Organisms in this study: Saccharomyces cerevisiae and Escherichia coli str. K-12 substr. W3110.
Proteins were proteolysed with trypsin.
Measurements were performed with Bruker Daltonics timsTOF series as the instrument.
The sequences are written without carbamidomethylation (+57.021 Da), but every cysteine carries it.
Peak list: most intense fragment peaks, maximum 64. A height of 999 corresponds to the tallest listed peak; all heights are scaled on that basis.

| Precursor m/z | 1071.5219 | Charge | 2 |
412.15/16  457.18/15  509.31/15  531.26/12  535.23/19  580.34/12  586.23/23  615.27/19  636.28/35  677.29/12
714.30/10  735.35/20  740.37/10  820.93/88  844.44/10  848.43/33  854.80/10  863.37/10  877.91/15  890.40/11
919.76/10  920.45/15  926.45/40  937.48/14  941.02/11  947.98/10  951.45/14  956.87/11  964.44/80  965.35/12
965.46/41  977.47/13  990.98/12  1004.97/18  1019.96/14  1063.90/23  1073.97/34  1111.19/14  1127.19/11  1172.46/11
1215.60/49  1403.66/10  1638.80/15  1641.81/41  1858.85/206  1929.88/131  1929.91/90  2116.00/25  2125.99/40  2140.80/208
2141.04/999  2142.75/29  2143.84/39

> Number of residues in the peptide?
Number of residues: 19.

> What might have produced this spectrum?
LVAPQACWPEAALVTECRA
Match probability: 99%

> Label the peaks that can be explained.
535.23: y(4), 636.28: y(5), 735.35: y(6), 848.43: y(7), 1858.85: y(16), 1929.88: y(17), 965.46: y(17)++, 509.31: b(5), 580.34: b(6), 740.37: b(7), 926.45: b(8), 457.18: int. PQAC

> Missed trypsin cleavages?
1, on the C-terminal side of R18.

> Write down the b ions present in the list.
b5, b6, b7 and b8.

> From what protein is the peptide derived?
Ornithine carbamoyltransferase (argI, Q8XCB8, Escherichia coli), residues 186 to 204.

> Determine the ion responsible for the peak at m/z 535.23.
That peak, m/z 535.23, is y(4): the last 4 residues (ECRA), charge 1+.